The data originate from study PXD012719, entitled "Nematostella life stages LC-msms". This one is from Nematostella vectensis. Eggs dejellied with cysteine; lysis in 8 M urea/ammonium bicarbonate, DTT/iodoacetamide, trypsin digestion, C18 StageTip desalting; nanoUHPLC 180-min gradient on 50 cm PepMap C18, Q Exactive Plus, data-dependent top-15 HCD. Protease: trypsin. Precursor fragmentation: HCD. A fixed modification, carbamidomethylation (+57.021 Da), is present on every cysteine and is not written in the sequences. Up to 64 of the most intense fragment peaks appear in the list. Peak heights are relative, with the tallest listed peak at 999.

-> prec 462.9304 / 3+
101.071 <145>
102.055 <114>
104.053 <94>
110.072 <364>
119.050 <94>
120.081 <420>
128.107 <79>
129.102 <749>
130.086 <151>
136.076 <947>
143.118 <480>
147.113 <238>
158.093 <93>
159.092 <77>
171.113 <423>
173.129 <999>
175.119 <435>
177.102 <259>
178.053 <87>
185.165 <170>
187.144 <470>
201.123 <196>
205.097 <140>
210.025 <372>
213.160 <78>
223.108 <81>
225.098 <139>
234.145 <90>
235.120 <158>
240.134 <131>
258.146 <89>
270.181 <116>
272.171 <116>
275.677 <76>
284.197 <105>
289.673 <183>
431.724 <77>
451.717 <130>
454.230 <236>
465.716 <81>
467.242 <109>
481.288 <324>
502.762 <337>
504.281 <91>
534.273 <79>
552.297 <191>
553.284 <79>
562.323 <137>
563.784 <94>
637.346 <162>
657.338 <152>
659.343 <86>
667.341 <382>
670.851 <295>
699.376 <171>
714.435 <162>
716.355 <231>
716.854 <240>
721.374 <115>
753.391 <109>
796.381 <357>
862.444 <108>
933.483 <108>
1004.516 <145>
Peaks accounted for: immonium Y 136.076, y1-H2O 129.102, a2 143.118, b2 171.113, immonium H 110.072, y9++ 502.762, y1 147.113, y10++ 552.297, y6 699.376, y12++ 637.346, y1-NH3 130.086, immonium Q 101.071, y9 1004.516, y5 562.323, int. GLV 270.181, y8++ 467.242, y8 933.483, y7 862.444, b3 284.197, b10-H2O++ 504.281, y2 234.145, y7++ 431.724
Hits: {"LGLVAAYHSLQSK": "confident, 99%"}
Precursor mass error: +1.9 ppm
Matched intensity: 40%
Protein: Carbohydrate kinase PfkB domain-containing protein (NEMVEDRAFT_v1g192278, A7SQ37)
Protein's organism: Nematostella vectensis
Neutral mass: 1385.769 Da
Order not shown by the fragments: S9-Q11